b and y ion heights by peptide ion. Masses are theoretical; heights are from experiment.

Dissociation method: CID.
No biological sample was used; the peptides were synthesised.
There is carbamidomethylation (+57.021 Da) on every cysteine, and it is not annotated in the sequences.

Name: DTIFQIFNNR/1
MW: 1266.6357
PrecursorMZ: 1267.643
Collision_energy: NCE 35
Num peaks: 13
403.205 1 y3
477.234 2 b4
550.273 2 y4
605.293 2 b5
663.357 2 y5
718.377 3 b6
791.416 2 y6
865.445 1 b7
938.484 2 y7
979.488 1 b8
1051.568 3 y8
1093.531 1 b9
1152.616 100 y9

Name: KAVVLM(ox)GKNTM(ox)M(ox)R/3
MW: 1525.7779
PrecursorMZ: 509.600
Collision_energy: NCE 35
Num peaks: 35
175.119 1 y1
200.139 1 b2
235.099 1 y3++
256.184 1 b5++
285.622 1 y4++
299.208 2 b3
322.154 1 y2
329.701 1 b6++
342.644 1 y5++
358.212 1 b7++
398.276 2 b4
406.691 1 y6++
422.260 1 b8++
435.202 2 y7++
469.190 2 y3
479.281 2 b9++
508.720 1 y8++
511.360 1 b5
529.805 1 b10++
565.262 11 y9++
570.237 3 y4
603.323 1 b11++
614.796 18 y10++
658.396 2 b6
664.330 50 y11++
676.840 1 b12++
684.280 8 y5
699.849 100 y12++
715.417 1 b7
812.375 1 y6
843.512 1 b8
869.397 2 y7
1016.432 1 y8
1129.516 1 y9
1228.585 1 y10

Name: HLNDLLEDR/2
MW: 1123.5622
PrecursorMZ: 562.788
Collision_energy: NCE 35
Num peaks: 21
175.119 5 y1
240.614 1 b4++
251.150 34 b2
290.146 16 y2
297.156 1 b5++
323.182 1 y5++
353.698 1 b6++
365.193 2 b3
419.188 5 y3
437.717 1 y7++
480.220 19 b4
494.259 1 y8++
532.273 9 y4
593.304 5 b5
645.357 27 y5
706.388 5 b6
760.384 13 y6
835.431 17 b7
874.427 100 y7
950.458 12 b8
987.511 28 y8

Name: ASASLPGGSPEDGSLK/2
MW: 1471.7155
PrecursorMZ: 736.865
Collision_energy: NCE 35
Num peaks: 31
230.114 1 b3
260.197 1 y2
317.146 1 b4
347.229 1 y3
404.250 1 y4
430.230 10 b5
519.277 1 y5
522.254 6 y11++
527.282 1 b6
578.796 3 y12++
584.304 1 b7
622.312 2 y13++
641.325 1 b8
648.320 1 y6
657.830 1 y14++
701.346 1 y15++
728.357 6 b9
745.373 3 y7
825.410 1 b10
832.405 2 y8
889.426 2 y9
946.448 3 y10
954.453 1 b11
1043.500 100 y11
1069.480 1 b12
1126.501 1 b13
1156.584 2 y12
1213.533 1 b14
1243.616 1 y13
1314.654 1 y14
1326.617 1 b15

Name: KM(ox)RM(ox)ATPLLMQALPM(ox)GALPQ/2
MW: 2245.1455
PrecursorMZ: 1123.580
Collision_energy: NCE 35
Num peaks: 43
357.213 1 y3
428.250 1 y4
432.239 1 b3
485.272 1 y5
579.274 1 b4
603.314 1 b10++
632.307 1 y6
650.311 1 b5
667.343 1 b11++
702.862 1 b12++
729.360 23 y7
751.359 2 b6
759.404 1 b13++
807.930 1 b14++
842.444 3 y8
848.412 1 b7
881.448 6 b15++
909.958 2 b16++
913.481 8 y9
945.477 8 b17++
961.496 11 b8
986.015 1 y18++
1002.019 48 b18++
1041.540 5 y10
1050.545 11 b19++
1059.533 100 y19++
1074.580 7 b9
1172.580 3 y11
1205.620 5 b10
1285.664 1 y12
1333.679 3 b11
1398.748 1 y13
1404.716 5 b12
1495.801 5 y14
1517.800 30 b13
1596.849 1 y15
1614.853 1 b14
1667.886 1 y16
1761.888 1 b15
1814.921 1 y17
1818.910 1 b16
1889.947 1 b17
1971.022 1 y18

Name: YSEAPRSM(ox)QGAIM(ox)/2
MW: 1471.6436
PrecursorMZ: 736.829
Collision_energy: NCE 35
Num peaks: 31
251.103 6 b2
279.137 23 y2
350.174 2 y3
380.145 6 b3
396.188 1 b7++
407.196 7 y4
451.182 18 b4
463.215 1 y8++
511.742 13 y9++
533.735 1 b9++
535.254 8 y5
547.260 16 y10++
548.235 4 b5
562.245 3 b10++
597.764 41 b11++
611.781 15 y11++
654.306 62 b12++
682.290 4 y6
704.336 47 b6
769.322 9 y7
791.368 5 b7
925.423 4 y8
938.404 19 b8
1022.476 100 y9
1066.462 23 b9
1093.513 24 y10
1123.484 11 b10
1194.521 62 b11
1222.555 3 y11
1307.605 64 b12
1309.588 3 y12

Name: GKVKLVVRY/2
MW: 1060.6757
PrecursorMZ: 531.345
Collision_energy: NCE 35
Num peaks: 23
182.081 2 y1
186.124 22 b2
207.147 1 b4++
285.192 28 b3
313.223 1 b6++
325.205 1 y5++
338.182 10 y2
362.758 1 b7++
389.253 6 y6++
413.287 12 b4
437.251 19 y3
438.787 21 y7++
440.808 63 b8++
502.834 3 y8++
526.371 1 b5
536.319 37 y4
625.440 8 b6
649.403 100 y5
724.508 7 b7
777.498 73 y6
876.567 38 y7
880.609 2 b8
1004.661 1 y8

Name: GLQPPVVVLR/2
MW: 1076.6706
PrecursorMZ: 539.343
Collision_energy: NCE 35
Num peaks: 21
171.113 5 b2
175.119 1 y1
288.203 3 y2
293.208 1 y5++
299.171 24 b3
341.734 4 y6++
387.271 4 y3
390.261 25 y7++
396.224 1 b4
454.290 36 y8++
486.340 2 y4
493.277 1 b5
510.832 1 y9++
585.408 1 y5
592.345 1 b6
682.461 2 y6
691.414 1 b7
779.514 100 y7
790.482 2 b8
903.566 1 b9
907.572 2 y8

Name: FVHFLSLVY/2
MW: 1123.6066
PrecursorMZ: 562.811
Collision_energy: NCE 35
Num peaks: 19
182.081 30 y1
247.144 1 b2
281.150 11 y2
366.197 1 b6++
384.203 2 b3
394.234 1 y3
422.739 7 b7++
439.742 1 y7++
472.274 67 b8++
481.266 3 y4
489.276 1 y8++
531.271 2 b4
594.350 1 y5
644.355 6 b5
731.388 3 b6
741.418 1 y6
844.472 26 b7
878.477 1 y7
943.540 100 b8

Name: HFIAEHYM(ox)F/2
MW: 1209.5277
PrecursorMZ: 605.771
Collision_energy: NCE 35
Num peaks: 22
166.086 1 y1
235.132 1 b4++
285.135 18 b2
313.122 13 y2
368.182 4 b6++
398.219 3 b3
407.165 1 y6++
449.714 18 b7++
463.707 1 y7++
469.256 2 b4
476.185 8 y3
523.232 100 b8++
537.242 7 y8++
598.298 4 b5
613.244 3 y4
735.357 10 b6
742.286 1 y5
813.324 7 y6
898.421 12 b7
926.408 26 y7
1045.456 1 b8
1073.476 8 y8

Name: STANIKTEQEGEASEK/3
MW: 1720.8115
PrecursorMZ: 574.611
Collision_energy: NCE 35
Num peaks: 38
189.087 5 b2
217.616 1 y4++
260.124 3 b3
276.155 1 y2
282.137 1 y5++
308.177 1 b6++
310.648 1 y6++
363.187 6 y3
374.167 1 b4
375.169 1 y7++
423.222 2 b8++
434.225 3 y4
439.199 4 y8++
487.251 10 b5
503.720 1 y9++
554.244 5 y10++
563.267 27 y5
580.283 1 b11++
615.346 1 b6
618.291 20 y11++
620.289 19 y6
644.804 5 b12++
674.833 12 y12++
716.394 45 b7
723.839 3 b14++
731.855 34 y13++
749.331 13 y7
767.373 100 y14++
788.360 1 b15++
817.897 2 y15++
845.436 3 b8
877.390 2 y8
973.495 1 b9
1006.432 1 y9
1102.537 1 b10
1107.480 1 y10
1235.575 1 y11
1359.639 1 b13